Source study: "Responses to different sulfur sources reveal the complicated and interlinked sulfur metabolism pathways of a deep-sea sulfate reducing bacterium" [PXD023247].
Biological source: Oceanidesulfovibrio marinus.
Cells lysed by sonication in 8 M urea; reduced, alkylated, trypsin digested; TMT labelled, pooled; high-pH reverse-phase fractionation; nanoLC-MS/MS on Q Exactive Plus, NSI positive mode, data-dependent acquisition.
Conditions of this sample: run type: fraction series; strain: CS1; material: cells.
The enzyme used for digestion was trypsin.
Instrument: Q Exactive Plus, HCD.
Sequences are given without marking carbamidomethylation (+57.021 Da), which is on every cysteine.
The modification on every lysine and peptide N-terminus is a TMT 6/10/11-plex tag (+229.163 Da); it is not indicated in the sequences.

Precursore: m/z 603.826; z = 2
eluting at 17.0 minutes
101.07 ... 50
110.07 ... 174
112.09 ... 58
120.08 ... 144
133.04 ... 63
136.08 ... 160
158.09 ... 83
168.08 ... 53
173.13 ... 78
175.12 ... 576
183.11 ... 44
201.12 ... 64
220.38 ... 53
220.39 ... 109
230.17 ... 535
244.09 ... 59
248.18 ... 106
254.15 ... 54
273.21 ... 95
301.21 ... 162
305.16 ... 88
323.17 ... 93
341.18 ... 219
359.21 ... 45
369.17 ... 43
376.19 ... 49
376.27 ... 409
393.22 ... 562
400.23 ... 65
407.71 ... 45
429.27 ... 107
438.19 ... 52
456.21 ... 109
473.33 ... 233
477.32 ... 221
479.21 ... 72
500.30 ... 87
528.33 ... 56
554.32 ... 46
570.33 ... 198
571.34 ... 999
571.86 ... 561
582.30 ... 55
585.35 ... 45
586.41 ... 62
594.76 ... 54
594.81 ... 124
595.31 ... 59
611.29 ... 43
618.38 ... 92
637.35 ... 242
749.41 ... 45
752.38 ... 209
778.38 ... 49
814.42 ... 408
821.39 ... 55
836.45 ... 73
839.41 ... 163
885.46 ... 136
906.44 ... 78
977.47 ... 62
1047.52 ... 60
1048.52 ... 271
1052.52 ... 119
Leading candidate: AQAAQDAFR
Assignment confidence: firm
Not ruled out: none found
Modifications: only the fixed ones; Matched intensity: 45%; Bonds covered: 7 of 8; Observed mass: 1205.637 Da; Order not fixed by the main ion series: Q5-D6
Labelled peaks:
- b4, 571.34
- y1, 175.12
- y3, 393.22
- intact tag, 230.17
- b6, 814.42
- b1, 301.21
- immonium F, 120.08
- b7, 885.46
- b2, 429.27
- a1, 273.21
- y2-NH3, 305.16
- b3, 500.30
- y1-NH3, 158.09
- y8, 906.44
- prec-NH3^2, 595.31
- int(QD), 244.09
- immonium R-NH3, 112.09
- immonium Q, 101.07
- y3-NH3, 376.19